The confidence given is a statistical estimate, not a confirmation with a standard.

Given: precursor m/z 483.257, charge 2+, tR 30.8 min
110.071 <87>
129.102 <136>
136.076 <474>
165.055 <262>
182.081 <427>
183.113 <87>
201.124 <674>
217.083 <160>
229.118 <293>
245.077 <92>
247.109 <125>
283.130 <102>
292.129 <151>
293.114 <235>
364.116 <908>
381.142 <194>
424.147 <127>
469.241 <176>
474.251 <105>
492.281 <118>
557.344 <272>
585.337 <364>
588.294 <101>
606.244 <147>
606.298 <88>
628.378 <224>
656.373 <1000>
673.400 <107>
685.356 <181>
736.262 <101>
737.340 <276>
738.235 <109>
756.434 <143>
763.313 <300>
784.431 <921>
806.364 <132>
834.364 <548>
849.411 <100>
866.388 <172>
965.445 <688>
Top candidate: VERTVAQY [very high, 98%]
Formula: C42H68N12O14
Calculated monoisotopic mass: 964.4978 Da
Matched intensity: 51%
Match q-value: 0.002
Protein match: Protein argonaute-3 (AGO3, Q9H9G7)
Residues: 305-312
Species: Homo sapiens
Order not fixed by the main ion series: V1-E2, R3-V5
What each peak is: 136.08 -> Imm-Y, 182.08 -> y1, 201.12 -> a2, 229.12 -> b2, 292.13 -> y2-H2O, 293.11 -> y2-NH3, 469.24 -> b4-NH3, 474.25 -> precursor-H2O^2, 557.34 -> a5, 585.34 -> b5, 628.38 -> a6, 656.37 -> b6, 756.43 -> a7, 784.43 -> b7, 849.41 -> y7-NH3

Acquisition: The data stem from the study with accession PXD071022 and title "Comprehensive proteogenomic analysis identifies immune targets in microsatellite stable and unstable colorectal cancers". Material from Homo sapiens was analysed. Sample conditions: material: primary tumor tissue (large intestine); clinical group: colorectal adenocarcinoma; extract: HLA class I peptides (W6/32 immunoprecipitation). The samples were not digested with a protease. MS used: Orbitrap Ascend.